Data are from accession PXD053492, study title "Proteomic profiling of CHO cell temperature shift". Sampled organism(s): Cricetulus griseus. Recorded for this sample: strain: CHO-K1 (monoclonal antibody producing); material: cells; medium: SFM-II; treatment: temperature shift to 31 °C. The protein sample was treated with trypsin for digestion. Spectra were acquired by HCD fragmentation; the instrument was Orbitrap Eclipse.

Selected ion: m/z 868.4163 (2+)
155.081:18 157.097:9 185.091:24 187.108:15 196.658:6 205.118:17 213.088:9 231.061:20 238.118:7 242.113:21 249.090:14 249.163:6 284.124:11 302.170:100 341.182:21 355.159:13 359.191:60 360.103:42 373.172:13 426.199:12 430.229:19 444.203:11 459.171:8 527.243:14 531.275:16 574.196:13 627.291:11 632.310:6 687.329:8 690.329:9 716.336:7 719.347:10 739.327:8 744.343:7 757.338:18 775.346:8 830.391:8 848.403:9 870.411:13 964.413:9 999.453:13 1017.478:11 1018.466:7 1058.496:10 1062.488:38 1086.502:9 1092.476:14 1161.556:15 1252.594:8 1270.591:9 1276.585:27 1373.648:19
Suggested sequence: ETAAATETLESTTAGPSV (99%)
Molecular formula: C71H118N18O32
Calculated monoisotopic mass: 1734.8160 Da
Error: +1.2 ppm
Intensity explained: 60%
Bonds covered: 10 of 17
Protein match: Lysine--tRNA ligase (KARS1, P37879)
Location: 580-597
Organism: Cricetulus griseus
Assignments: 155.081 [GP internal] | 157.097 [PS-28 internal] | 185.091 [PS internal] | 187.108 [y2-18] | 205.118 [y2] | 213.088 [b2-18] | 242.113 [GPS internal] | 284.124 [b3-18] | 302.170 [y3] | 341.182 [y4-18] | 355.159 [b4-18] | 359.191 [y4] | 373.172 [b4] | 426.199 [b5-18] | 430.229 [y5] | 444.203 [b5] | 527.243 [b6-18] | 531.275 [y6] | 719.347 [y8] | 757.338 [b8-18] | 775.346 [b8] | 830.391 [y9-18] | 848.403 [y9] | 870.411 [b9-18] | 999.453 [b10-18] | 1017.478 [b10] | 1086.502 [b11-18]